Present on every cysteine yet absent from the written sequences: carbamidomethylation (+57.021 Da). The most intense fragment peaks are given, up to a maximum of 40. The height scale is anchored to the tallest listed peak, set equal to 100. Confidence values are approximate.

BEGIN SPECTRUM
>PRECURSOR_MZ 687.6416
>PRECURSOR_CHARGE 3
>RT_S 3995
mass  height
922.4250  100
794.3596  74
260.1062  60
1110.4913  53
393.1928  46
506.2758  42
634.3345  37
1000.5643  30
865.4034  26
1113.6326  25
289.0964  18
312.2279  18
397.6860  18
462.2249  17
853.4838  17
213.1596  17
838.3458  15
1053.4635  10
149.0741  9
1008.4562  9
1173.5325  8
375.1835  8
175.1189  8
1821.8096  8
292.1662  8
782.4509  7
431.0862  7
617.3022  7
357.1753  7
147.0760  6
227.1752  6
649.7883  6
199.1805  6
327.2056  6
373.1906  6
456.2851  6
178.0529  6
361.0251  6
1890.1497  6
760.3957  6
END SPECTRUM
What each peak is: {"y1": 175.12, "y3": 393.19, "y4": 506.28, "y5": 634.33, "y6": 794.36, "y6++": 397.69, "y7": 865.40, "y8": 922.43, "y9": 1053.46, "y10": 1110.49, "b2": 292.17, "b7": 838.35, "b9": 1008.46, "y3-H2O": 375.18, "y5-NH3": 617.30, "MGA internal": 260.11, "QC internal": 289.10, "QIM internal": 373.19}
Top candidate: YKSQCNGLGMGACQIMSR
Assignment confidence: firm, 99%
Other candidates: none in contention
Mods: only the fixed ones
Elemental formula: C82H137N27O27S4
Theoretical neutral mass: 2059.9060 Da
Precursor error: -1.5 ppm
Intensity explained: 70%
Bond coverage: 11 of 17
Protein match: lysozyme (ilys-5, Q19698)
Species: Caenorhabditis elegans
Observed mass: 2059.903 Da
Residues whose order the peaks leave open: Y1-K2, S3-G7, M16-S17

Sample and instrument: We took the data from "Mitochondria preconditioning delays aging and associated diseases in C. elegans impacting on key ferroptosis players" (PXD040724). organism=Caenorhabditis elegans. The study asks whether mild iron depletion, through frataxin silencing or the iron chelator bipyridine, protects C. elegans against hypoxia-, age- and proteotoxicity-induced neuromuscular decline, possibly by counteracting ferroptosis. Proteomics of worm lysates was used to examine the mechanism. Conditions of this sample: material: whole worms; extract: tryptic digest of worm lysate. Enzymatic digestion was performed using trypsin. The spectra were recorded on Q Exactive.